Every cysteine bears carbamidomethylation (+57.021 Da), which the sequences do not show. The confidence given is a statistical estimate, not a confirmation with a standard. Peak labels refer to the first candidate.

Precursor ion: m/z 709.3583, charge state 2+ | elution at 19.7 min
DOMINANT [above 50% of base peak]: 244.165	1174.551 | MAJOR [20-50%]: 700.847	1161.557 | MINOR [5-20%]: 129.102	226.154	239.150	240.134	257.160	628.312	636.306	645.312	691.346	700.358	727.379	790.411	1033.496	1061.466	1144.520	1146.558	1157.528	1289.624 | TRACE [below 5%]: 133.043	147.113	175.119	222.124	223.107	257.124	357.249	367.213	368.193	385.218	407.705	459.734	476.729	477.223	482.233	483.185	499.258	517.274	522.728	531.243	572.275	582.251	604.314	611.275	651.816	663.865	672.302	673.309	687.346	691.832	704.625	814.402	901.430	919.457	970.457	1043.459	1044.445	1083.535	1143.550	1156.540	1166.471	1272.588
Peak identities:
- y1, 147.11
- y2, 244.17
- y3, 357.25
- y4, 517.27
- y5, 604.31
- y6, 691.35
- y7, 790.41
- y8, 919.46
- y9, 1033.50
- y10, 1161.56
- y11, 1289.62
- y11++, 645.31
- b2, 257.16
- b3, 385.22
- b4, 499.26
- b5, 628.31
- b6, 727.38
- b7, 814.40
- b7++, 407.71
- b8, 901.43
- b9, 1061.47
- b9++, 531.24
- b10, 1174.55
- b11++, 636.31
- y1-H2O, 129.10
- y2-H2O, 226.15
- y10-H2O, 1143.55
- y10-NH3, 1144.52
- y10-H2O++, 572.28
- y11-NH3, 1272.59
- b2-H2O, 239.15
- b2-NH3, 240.13
- b3-H2O, 367.21
- b3-NH3, 368.19
- b4-NH3, 482.23
- b5-NH3, 611.28
- b9-H2O, 1043.46
- b9-NH3, 1044.45
- b9-NH3++, 522.73
- b10-H2O, 1156.54
- b10-NH3, 1157.53
- a10, 1146.56
- parent-H2O++, 700.36
- parent-NH3++, 700.85
- internal-QQ, 257.12
- immonium C(cam), 133.04
Peptide: KQQNEVSSCIPK
Confidence: 0.99
Formula: C58H100N18O21S | Monoisotopic mass: 1416.7031 Da | Bond coverage: 11 of 11 | Observed mass: 1416.702 Da

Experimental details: Sample details: run type: standard. The data were collected using HCD fragmentation. Material: synthetic peptides.